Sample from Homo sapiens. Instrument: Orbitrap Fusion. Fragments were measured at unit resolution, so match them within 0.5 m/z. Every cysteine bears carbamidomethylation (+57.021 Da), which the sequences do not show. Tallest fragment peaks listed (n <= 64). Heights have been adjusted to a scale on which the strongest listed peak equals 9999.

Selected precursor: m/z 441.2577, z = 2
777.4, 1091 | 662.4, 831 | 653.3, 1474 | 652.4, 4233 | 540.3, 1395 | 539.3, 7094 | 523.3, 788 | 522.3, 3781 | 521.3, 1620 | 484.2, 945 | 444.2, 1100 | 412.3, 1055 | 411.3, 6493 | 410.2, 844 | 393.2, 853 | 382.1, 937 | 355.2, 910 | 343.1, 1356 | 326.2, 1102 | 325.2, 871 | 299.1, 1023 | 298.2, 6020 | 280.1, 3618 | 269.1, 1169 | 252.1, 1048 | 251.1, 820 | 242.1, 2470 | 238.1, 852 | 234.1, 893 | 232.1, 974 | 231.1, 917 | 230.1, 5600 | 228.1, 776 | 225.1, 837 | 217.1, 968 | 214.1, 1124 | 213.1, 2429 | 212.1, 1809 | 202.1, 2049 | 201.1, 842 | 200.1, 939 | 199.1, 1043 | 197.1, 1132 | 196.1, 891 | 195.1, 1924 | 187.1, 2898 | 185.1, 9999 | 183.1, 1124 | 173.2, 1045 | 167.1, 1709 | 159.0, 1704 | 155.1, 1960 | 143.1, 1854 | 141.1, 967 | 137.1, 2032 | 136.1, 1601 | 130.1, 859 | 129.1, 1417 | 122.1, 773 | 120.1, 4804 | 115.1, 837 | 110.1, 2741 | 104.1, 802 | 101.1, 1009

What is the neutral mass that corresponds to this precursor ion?
Result 880.501 Da; calc: (m/z − 1.00728) × 2.

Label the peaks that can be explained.
167.1 -> y1-H2O, 185.1 -> y1, 202.1 -> a2, 212.1 -> b2-H2O, 213.1 -> b2-NH3, 230.1 -> b2, 280.1 -> y2-H2O, 298.2 -> y2, 325.2 -> b3-H2O, 326.2 -> b3-NH3, 343.1 -> b3, 393.2 -> y3-H2O, 411.3 -> y3, 412.3 -> y3 iso1, 522.3 -> y4-NH3, 523.3 -> y4-NH3 iso1, 539.3 -> y4, 540.3 -> y4 iso1, 652.4 -> y5, 653.3 -> y5 iso1

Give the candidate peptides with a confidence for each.
DNLQILR[+10.0083]
Estimated confidence: 99%
Alternatives: none

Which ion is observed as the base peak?
At m/z 185.1 the ion is y1, which denotes the last residue (R), charge 1+.

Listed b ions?
b2 and b3.

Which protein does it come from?
N-alpha-acetyltransferase 15, NatA auxiliary subunit (NAA15, Q9BXJ9), residues 112 to 118 (not unique: other genes encoding it, 1).

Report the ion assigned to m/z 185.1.
Peak at m/z 185.1, assigned y1: the last residue (R), charge 1+.